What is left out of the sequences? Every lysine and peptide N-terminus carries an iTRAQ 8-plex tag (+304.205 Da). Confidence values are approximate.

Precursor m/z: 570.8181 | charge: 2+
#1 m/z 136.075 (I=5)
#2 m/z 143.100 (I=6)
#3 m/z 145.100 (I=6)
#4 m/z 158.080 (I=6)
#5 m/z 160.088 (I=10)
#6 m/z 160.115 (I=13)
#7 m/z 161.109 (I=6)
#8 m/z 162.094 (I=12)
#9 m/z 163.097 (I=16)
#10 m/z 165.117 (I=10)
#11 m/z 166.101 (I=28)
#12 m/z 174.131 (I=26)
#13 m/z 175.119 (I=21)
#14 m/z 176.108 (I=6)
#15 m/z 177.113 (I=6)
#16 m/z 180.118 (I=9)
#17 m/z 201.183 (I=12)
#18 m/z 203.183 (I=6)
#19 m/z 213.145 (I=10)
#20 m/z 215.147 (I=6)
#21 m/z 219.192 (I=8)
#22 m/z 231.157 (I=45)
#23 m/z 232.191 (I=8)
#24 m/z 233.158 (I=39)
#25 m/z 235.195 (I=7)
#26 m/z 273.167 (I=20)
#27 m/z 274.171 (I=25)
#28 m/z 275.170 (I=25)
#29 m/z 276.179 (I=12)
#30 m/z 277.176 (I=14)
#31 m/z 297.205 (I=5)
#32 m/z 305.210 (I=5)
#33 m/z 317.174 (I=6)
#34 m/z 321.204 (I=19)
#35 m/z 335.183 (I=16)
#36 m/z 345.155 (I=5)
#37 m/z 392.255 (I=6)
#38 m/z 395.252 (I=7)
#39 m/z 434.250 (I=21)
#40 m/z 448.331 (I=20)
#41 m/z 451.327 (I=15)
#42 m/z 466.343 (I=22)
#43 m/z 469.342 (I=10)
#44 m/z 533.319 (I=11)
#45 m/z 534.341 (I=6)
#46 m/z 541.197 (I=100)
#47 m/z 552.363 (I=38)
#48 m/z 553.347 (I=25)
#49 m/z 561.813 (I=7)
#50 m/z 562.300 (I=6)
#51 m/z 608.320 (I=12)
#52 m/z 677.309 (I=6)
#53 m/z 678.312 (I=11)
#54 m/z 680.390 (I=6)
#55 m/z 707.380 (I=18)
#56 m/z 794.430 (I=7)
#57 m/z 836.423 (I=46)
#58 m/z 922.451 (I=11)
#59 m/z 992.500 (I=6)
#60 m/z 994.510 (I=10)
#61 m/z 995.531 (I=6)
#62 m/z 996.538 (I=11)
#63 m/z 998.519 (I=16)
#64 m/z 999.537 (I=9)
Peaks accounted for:
175.119  y1
305.210  intact tag
434.250  b1
533.319  b2
561.813  precursor-H2O²⁺
562.300  precursor-NH3²⁺
608.320  y5
680.390  b3
707.380  y6
794.430  b4
Match: EVFNTAR
ID confidence: 0.90
Calculated mass: 1139.6242 Da
Precursor error: -2.2 ppm
Cleavages seen: 5 of 6
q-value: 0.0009
Source protein: Apolipoprotein B (APOB, E1BNR0)
Species: Bos taurus
Neutral mass: 1139.622 Da
Order not shown by the fragments: T5-A6

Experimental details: Organism: Bos taurus. Experimental condition: material: serum; extract: abundant protein depletion (ProteoMiner), tryptic peptides. Protein cleavage by trypsin. Instrument = LTQ Orbitrap; fragmentation = HCD.